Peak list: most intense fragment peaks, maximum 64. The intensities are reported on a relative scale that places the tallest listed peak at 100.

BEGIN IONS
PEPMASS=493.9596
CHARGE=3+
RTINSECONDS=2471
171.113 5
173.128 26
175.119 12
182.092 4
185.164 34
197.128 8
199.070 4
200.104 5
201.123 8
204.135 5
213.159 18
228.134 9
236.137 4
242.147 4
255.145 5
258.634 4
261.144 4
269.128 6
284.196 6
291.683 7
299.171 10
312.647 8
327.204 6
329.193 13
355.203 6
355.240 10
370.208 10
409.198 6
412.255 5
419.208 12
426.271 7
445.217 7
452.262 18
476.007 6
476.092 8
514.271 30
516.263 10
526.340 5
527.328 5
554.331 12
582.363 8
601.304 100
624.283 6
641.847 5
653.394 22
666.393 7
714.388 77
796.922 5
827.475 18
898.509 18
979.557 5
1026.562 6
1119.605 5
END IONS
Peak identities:
y1 +R 175.119
y3 +GP 329.193
y5 +GQ 514.271
y6 +S 601.304
y7 +L 714.388
y8 +L 827.475
y9 +A 898.509
y10 +Q 1026.562
b2 +VL 213.159
b3 +A 284.196
b4 +A 355.240
b6 +VQ 582.363
b7 +A 653.394
y2-NH3 255.145
a2 185.164
int. AV 171.113
int. LS-CO 173.128
int. QA 200.104
int. LS 201.123
int. VQ 228.134
int. AAV 242.147
int. AVQ 299.171
int. AAVQ 370.208
int. VQAL 412.255
int. QALL 426.271
Interpretation: VLAAVQALLSGQGPR
Posterior probability: 0.99
Modifications: none; Formula: C65H114N20O19; Calculated monoisotopic mass: 1478.8569 Da; Explained intensity: 71%; Backbone bonds with an ion: 11 of 14; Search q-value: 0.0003; Observed mass: 1478.857 Da; Stretches of unproven order: V1-L2, G11-Q12, G13-P14

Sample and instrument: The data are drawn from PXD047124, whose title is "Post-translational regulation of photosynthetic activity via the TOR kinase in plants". organism=Nicotiana benthamiana. The study asks how TOR kinase regulates the chloroplast ppGpp synthase RSH3. Proteomic runs in Nicotiana benthamiana leaves test proximity labelling of proteins by TurboID-LST8 against a TurboID-YFP control (with or without co-expressed RSH3-GFP, 30 min or 2 h biotin). They also map phosphosites on immunoprecipitated RSH3 N-terminal region-GFP after TOR inhibition with AZD-8055 or a mock control. Conditions of this sample: material: leaf. Protease: trypsin. Mass spectrometer: Q Exactive. Fragmentation method: HCD.